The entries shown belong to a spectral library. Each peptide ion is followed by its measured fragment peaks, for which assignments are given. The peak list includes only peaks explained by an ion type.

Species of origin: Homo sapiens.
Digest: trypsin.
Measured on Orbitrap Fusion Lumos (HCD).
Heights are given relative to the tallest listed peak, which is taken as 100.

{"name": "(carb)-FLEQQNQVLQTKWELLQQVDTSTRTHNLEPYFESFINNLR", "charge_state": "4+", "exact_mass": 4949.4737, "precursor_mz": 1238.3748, "mz": [163.086, 191.081, 243.133, 257.124, 304.165, 371.192, 433.207, 516.288, 629.372, 700.352, 776.440, 863.471, 931.425, 992.513, 1013.468, 1030.493, 1139.581, 1184.597, 1184.932, 1220.103, 1277.616, 1307.666, 1308.000, 1327.151, 1382.671, 1391.179, 1399.696, 1421.390, 1421.722, 1446.700, 1455.208, 1464.073, 1511.747, 1528.739, 1568.289, 1624.805, 1725.854, 1726.351], "int": [28, 28, 11, 11, 36, 13, 25, 9, 11, 31, 12, 27, 16, 26, 8, 21, 30, 8, 21, 38, 46, 11, 45, 45, 24, 34, 100, 17, 63, 20, 36, 9, 20, 16, 13, 10, 10, 26], "assignment": ["a1", "b1", "int(LE)", "int(QQ)", "b2", "int(LEQ)", "b3", "y4", "y5", "y11²⁺", "y6", "y7", "b7", "y8", "b8-NH3", "b8", "y9", "b29³⁺", "b29³⁺ iso1", "y20²⁺", "y21²⁺", "y32³⁺", "y32³⁺ iso1", "y22²⁺", "y11-NH3", "y23²⁺", "y11", "y35³⁺", "y35³⁺ iso1", "y24-NH3²⁺", "y24²⁺", "y36³⁺", "y25²⁺", "y12", "y26²⁺", "y13-NH3", "y28²⁺", "y28²⁺ iso1"]}
Estimated confidence: 0.85

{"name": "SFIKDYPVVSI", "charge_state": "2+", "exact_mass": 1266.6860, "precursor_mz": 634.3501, "mz": [120.081, 132.102, 136.076, 159.113, 169.133, 187.107, 197.128, 201.123, 207.113, 219.134, 235.107, 296.197, 318.202, 426.218, 591.313, 754.375, 851.433, 950.496, 1021.569, 1049.564], "int": [36, 16, 32, 52, 12, 34, 12, 28, 21, 100, 14, 8, 10, 37, 11, 47, 21, 82, 10, 59], "assignment": ["F immonium", "y1", "Y immonium", "int(VS-CO)", "int(PV-CO)", "int(VS)", "int(PV)", "y2-H2O", "a2", "y2", "b2", "int(PVV)", "y3", "b7²⁺", "b5", "b6", "b7", "b8", "a9", "b9"]}
Estimated confidence: 0.99